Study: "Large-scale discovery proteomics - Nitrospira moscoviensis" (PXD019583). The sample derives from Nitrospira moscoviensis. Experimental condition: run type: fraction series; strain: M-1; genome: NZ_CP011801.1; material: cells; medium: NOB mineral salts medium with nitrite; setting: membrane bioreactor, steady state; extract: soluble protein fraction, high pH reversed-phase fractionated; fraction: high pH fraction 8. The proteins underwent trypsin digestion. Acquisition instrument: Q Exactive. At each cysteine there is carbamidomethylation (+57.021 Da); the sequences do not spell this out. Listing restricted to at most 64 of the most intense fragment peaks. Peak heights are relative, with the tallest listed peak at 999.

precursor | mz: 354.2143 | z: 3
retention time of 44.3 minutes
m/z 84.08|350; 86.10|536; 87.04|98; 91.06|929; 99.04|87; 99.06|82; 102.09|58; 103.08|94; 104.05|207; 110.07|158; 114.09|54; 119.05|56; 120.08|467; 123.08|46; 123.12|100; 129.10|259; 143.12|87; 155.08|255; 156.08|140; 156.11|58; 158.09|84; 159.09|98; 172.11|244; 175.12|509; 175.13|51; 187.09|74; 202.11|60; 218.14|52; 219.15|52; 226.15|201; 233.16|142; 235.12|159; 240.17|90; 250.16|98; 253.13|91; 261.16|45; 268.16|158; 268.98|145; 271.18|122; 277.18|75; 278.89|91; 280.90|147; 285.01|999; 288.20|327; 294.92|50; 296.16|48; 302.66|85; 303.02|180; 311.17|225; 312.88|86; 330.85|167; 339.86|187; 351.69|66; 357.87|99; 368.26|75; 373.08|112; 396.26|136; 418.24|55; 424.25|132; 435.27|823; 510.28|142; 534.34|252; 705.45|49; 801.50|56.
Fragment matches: y1+ +R at 175.12; y2+ +L at 288.20; y3+ +F at 435.27; y3++ at 218.14; y4+ +V at 534.34; y7+ +PGI at 801.50; y1-NH3+ at 158.09; y2-NH3+ at 271.18; y3-NH3+ at 418.24; b5-NH3+ at 510.28; internal-PGI at 268.16; internal-KPGI at 396.26; imm(K-NH3) at 84.08; imm(L/I) at 86.10; imm(M) at 104.05; imm(F) at 120.08
Best hit: MKPGIVFLR (secure, 99%)
Modified residues: none
Formula: C50H85N13O10S
Monoisotopic mass: 1059.6263 Da
Mass error: -4.9 ppm
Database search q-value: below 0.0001
From protein: DUF5666 domain-containing protein (NITMOv2_4586, A0A0K2GJD1)
Position in protein: 67-75
Organism: Nitrospira moscoviensis